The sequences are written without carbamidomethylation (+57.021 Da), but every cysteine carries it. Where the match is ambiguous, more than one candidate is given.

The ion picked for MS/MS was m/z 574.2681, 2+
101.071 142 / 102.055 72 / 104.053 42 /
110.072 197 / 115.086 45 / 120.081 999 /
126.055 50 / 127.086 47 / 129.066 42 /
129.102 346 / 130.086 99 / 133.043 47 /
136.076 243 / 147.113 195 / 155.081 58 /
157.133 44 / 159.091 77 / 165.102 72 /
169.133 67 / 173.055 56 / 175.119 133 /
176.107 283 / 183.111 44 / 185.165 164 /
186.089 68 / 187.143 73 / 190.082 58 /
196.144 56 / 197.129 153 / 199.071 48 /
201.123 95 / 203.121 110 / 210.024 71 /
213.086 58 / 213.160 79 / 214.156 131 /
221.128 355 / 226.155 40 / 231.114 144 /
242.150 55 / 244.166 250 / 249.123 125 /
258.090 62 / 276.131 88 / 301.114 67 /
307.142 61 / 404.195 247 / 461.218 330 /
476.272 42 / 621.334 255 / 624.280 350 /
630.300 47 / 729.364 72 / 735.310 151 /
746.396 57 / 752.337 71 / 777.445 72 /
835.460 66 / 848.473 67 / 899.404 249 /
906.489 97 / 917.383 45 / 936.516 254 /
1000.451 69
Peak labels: y1 147.113; y2 307.142; y3 404.195; y4 461.218; y4^2 231.114; y5 624.280; y6 752.337; y7 899.404; y8 1000.451; b2 249.123; y1-18 129.102; y1-17 130.086; y6-17 735.310; a2 221.128; internal GP-28 127.086; internal GP 155.081; internal PC 258.090; internal FQ 276.131; imm Q 101.071; imm F 120.081; imm C(cam) 133.043; imm Y 136.076
Match: FTFQYGPCK, confident, 99%
Modifications: only the fixed ones
Molecular formula: C54H74N12O14S
Monoisotopic mass: 1146.5168 Da
Mass error: +4.2 ppm
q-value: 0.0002
Measured neutral mass: 1146.522 Da
Order taken from the database: none

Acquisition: The sample analysed here came from Dreissena rostriformis bugensis. Conditions of this sample: material: digestive gland. The proteins were cleaved with trypsin. Acquired on Q Exactive HF-X.